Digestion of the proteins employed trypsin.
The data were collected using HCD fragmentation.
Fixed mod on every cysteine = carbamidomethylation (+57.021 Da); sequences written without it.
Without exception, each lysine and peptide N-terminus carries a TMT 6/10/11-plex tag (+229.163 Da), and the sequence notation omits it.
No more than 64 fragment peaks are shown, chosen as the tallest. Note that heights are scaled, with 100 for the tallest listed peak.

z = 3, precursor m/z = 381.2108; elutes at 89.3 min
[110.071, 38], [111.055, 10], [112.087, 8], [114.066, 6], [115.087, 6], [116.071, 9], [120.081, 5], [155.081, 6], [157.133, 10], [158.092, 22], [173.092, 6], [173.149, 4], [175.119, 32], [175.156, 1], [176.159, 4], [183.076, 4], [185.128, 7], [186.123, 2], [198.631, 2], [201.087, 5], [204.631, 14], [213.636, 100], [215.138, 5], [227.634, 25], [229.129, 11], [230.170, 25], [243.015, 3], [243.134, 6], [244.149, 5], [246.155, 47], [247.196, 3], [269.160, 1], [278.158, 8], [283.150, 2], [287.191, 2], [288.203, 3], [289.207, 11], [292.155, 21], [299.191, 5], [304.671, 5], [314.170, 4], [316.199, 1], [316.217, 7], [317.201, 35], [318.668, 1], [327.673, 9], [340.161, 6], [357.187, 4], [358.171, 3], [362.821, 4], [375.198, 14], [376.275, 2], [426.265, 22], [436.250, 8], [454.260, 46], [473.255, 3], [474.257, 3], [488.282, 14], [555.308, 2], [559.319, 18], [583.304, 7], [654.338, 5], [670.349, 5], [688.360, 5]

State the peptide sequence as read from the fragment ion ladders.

From precursor m/z 381.2108 and charge 3+, the neutral mass comes to 1140.611 Da.

Take water plus a proton (19.018) as the start and read the y series from the C-terminus:
y1 175.119: +156.101 = R
y2 246.155: +71.036 = A
y3 375.198: +129.043 = E
y4 488.282: +113.084 = L/I
y5 559.319: +71.037 = A
y6 688.360: +129.041 = E
Gap from the last y ion to MH+: 453.26 = a gap that fits H + S, after taking off the terminal +229.16 (order open)

b ladder as read from the N-terminus, with a proton (1.007) as the base:
b1 317.201: +316.194 = S with the terminal +229.16
b2 454.260: +137.059 = H
b3 583.304: +129.044 = E
b4 654.338: +71.034 = A

Assigned peptide SHEALEAR, theoretical mass 1140.609 Da. Caveat: nothing in these steps tells L from I.

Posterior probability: 0.99
Ion assignments:
ion	m/z
y1	175.119
y2	246.155
y3	375.198
y4	488.282
y5	559.319
y6	688.360
b1	317.201
b2	454.260
b2²⁺	227.634
b3	583.304
b3²⁺	292.155
b4	654.338
b4²⁺	327.673
y1-NH3	158.092
y2-NH3	229.129
y3-H2O	357.187
y3-NH3	358.171
y6-H2O	670.349
b2-H2O	436.250
b3-H2O²⁺	283.150
b4-H2O²⁺	318.668
a1	289.207
a2	426.265
a3	555.308
internal AL-CO	157.133
internal EA-CO	173.092
internal EA-H2O	183.076
internal AL	185.128
internal EA	201.087
internal LE-CO	215.138
internal LE	243.134
internal EAL	314.170
H immonium	110.071
R-NH3 immonium	112.087
tag ion	230.170